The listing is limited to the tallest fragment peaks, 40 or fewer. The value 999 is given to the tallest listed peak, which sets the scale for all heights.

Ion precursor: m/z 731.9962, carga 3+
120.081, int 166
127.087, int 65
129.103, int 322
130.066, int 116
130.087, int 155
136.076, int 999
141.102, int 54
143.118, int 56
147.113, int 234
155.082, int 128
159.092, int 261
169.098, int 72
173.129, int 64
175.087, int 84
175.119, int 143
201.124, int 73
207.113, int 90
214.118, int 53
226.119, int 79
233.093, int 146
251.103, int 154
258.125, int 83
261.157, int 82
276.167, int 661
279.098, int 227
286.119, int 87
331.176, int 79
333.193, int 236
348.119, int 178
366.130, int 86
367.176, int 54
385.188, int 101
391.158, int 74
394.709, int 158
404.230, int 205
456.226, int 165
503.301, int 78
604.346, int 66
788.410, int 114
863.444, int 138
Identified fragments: Y immonium (136.076) | y1-H2O (129.103) | y1 (147.113) | b5-H2O (404.230) | F immonium (120.081) | y1-NH3 (130.087) | b2 (155.082) | y3 (261.157) | a2 (127.087) | internal-VGG (214.118)
Top candidate: GPIPGYGSGFSSGGM[Oxidation]DYGMVGGK
ID confidence: very weak, 30%
Next best: GPIPGYGSGFSSGGMDYGM[Oxidation]VGGK (very weak, 30%)

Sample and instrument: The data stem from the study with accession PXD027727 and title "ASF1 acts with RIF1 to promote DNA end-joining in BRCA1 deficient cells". The sample originates from Homo sapiens. Recorded for this sample: strain: HEK293T; material: cells; genotype: overexpression of SFB-tagged ASF1A; treatment: bait: SFB-ASF1A; extract: tandem affinity purification. Digestion was done with trypsin. Acquisition: HCD on Q Exactive HF.